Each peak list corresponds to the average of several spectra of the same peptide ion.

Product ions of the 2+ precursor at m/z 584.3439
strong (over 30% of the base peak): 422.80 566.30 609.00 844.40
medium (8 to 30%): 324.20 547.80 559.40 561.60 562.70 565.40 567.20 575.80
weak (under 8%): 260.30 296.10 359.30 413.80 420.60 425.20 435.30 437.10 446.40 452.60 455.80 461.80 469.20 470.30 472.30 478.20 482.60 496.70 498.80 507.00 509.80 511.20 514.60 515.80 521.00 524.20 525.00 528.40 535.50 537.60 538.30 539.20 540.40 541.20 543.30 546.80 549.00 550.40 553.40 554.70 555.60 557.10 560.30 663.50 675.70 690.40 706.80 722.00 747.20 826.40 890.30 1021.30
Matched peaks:
mz,ion
260.30,y2+ +LK
359.30,y3+ +V
446.40,y4+ +S
559.40,y5+ +L
690.40,y6+ +M
844.40,y8+ +PG
422.80,y8++
324.20,b3+ +Q[Gln->pyro-Glu]LV
478.20,b5+ +PG
609.00,b6+ +M
826.40,y8-H2O+
296.10,a3+
560.30,y5+ isotope
Best match: Q[Gln->pyro-Glu]LVPGMLSVLK
Probability correct: 0.99
Modifications: cyclisation to pyroglutamate on Q1; Elemental formula: C54H94N12O14S; Calculated mass: 1166.6733 Da; Bond coverage: 6 of 10

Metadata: Sample species: Schizosaccharomyces pombe. The spectra were recorded with CID fragmentation. Low-resolution MS/MS; allow 0.5 m/z on fragment masses.